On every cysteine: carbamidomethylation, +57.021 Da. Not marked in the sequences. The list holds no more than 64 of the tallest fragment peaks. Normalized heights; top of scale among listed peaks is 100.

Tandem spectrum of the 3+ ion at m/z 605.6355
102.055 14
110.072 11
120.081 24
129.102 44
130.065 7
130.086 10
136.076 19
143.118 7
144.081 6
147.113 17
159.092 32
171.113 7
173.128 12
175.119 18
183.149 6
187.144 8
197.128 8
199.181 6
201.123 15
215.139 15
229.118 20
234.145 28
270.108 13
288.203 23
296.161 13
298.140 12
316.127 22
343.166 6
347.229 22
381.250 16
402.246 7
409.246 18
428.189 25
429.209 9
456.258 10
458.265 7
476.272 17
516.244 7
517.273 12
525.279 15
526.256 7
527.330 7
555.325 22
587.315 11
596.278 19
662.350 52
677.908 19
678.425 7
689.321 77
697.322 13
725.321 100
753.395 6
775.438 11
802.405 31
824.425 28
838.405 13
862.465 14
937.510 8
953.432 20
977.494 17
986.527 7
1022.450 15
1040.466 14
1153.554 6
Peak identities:
147.11,y1 +K
234.15,y2 +S
347.23,y3 +I
476.27,y4 +E
662.35,y5 +W
775.44,y6 +L
862.47,y7 +S
977.49,y8 +D
428.19,b4
596.28,b6 +PA
725.32,b7 +E
838.41,b8 +I
953.43,b9 +D
1040.47,b10 +S
1153.55,b11 +L
129.10,y1-H2O
130.09,y1-NH3
458.27,y4-H2O
1022.45,b10-H2O
697.32,a7
298.14,internal-PAE
516.24,internal-SLWE
102.06,imm E
159.09,imm W
Possible peptides:
  (fo)-GDARPAEIDSLWEISK 0.75
Observed mass: 1813.885 Da

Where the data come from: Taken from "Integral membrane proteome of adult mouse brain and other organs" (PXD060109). The sample derives from Mus musculus. Recorded for this sample: genotype: wild type; material: skeletal muscle; extract: integral membrane fraction (carbonate-extracted); time: adult. The enzyme used for digestion was trypsin.